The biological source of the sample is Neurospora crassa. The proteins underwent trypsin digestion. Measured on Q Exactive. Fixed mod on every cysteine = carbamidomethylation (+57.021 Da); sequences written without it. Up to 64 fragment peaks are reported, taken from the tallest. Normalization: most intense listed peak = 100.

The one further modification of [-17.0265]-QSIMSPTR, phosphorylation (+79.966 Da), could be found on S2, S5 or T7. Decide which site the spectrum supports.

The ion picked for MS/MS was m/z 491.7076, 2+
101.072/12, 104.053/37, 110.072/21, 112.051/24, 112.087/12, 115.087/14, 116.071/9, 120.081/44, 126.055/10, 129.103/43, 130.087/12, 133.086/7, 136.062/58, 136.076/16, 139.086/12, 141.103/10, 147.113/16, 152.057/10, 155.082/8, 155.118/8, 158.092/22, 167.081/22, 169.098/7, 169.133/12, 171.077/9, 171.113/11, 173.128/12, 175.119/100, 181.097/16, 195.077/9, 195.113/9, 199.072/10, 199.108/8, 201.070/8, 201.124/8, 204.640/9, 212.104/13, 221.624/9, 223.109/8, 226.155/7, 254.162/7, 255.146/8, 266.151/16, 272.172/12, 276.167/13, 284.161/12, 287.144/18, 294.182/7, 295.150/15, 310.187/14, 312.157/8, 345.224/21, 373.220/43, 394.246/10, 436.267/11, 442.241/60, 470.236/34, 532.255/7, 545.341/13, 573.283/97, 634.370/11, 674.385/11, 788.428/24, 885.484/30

Modification at S5 explains y2+ at 276.167 and y3+ at 373.220; modification at T7 does not. Agreement with b2+ at 199.072 and b3+ at 312.157 is found for S5 but not for S2. The site is S5, and the peptide is written [-17.0265]-QSIMS[+79.9663]PTR.

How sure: confident
Interpreted peaks: 101.072 [Imm-Q] | 104.053 [Imm-M] | 112.087 [Imm-R-NH3] | 158.092 [y1-NH3+] | 171.077 [a2+] | 175.119 [y1+] | 199.072 [b2+] | 221.624 [y4-H3PO4++] | 276.167 [y2+] | 284.161 [a3+] | 287.144 [y5-H3PO4++] | 312.157 [b3+] | 373.220 [y3+] | 442.241 [y4-H3PO4+] | 573.283 [y5-H3PO4+]